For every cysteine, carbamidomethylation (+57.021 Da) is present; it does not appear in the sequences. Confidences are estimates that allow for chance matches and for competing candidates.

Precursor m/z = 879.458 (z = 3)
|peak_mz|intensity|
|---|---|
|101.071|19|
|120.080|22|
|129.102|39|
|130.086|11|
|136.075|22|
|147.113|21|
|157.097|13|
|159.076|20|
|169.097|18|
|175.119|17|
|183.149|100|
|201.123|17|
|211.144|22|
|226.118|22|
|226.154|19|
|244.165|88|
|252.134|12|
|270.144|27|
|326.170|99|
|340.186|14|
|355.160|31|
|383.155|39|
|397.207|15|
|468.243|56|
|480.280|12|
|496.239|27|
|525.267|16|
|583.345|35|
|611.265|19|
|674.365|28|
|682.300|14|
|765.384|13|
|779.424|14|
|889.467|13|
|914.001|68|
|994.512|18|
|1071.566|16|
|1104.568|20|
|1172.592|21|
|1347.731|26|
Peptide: (-17.03)-QSSPIDAQPATPLPQKDPAQPLEPK (confidence 90%)
Formula: C117H186N30O39 | Source protein: Synaptojanin-1 (SYNJ1, O43426) | Precursor neutral mass: 2635.352 Da
Fragment ions:
- 101.071: imm Q
- 129.102: y1-H2O
- 130.086: y1-NH3
- 147.113: y1
- 226.154: y2-H2O
- 244.165: y2
- 252.134: int PAT-H2O
- 270.144: int PAT
- 326.170: int PID
- 340.186: int PLE
- 355.160: a4
- 383.155: b4
- 397.207: int PIDA
- 468.243: a5
- 480.280: int PATPL
- 496.239: b5
- 525.267: int PIDAQ
- 583.345: y5
- 611.265: b6
- 674.365: y12++
- 682.300: b7
- 779.424: y14++
- 914.001: y17++
- 994.512: y9
- 1347.731: y12

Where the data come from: The sample under study is from Homo sapiens. Experimental condition: run type: fraction series; material: post-mortem brain tissue; clinical group: dementia; fraction: ERLIC fraction 12. Precursor fragmentation: HCD.